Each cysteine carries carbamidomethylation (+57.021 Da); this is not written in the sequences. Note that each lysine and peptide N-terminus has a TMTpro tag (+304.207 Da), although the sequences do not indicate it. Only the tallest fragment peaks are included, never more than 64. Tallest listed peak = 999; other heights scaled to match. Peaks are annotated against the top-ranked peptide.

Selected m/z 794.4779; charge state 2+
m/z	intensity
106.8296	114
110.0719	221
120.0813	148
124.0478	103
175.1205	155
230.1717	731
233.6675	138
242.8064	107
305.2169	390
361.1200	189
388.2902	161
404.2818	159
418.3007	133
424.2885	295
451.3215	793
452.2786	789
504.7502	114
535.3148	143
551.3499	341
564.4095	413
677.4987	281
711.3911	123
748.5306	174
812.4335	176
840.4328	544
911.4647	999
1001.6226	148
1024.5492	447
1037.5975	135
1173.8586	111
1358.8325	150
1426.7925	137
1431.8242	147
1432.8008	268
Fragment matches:
ion	m/z
imm(F)	120.08
intact tag	305.22
internal CEA	361.12
a1	424.29
y1	451.32
b1	452.28
b2	551.35
y2	564.41
y3	677.50
b3	711.39
y4	748.53
a4	812.43
b4	840.43
b5	911.46
b6	1024.55
y6	1037.60
Best candidate: FVCEAILK [very high]
Modified residues: only the fixed ones; Chemical formula: C61[13C]14H124N12[15N]4O18S; Calculated mass: 1586.9351 Da; Mass error: +3.8 ppm; Explained intensity: 66%; Backbone bonds with an ion: 7 of 7; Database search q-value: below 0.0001; Protein match: Tyrosine-protein phosphatase non-receptor type 4 (Ptpn4, Q9WU22); Organism: Mus musculus; Observed mass: 1586.941 Da; Order not fixed by the main ion series: none

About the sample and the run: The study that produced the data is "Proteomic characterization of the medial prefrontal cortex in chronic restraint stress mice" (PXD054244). Source species: Mus musculus. Peptides were generated by digestion with trypsin. The mass spectrometer used for acquisition was Orbitrap Fusion Lumos.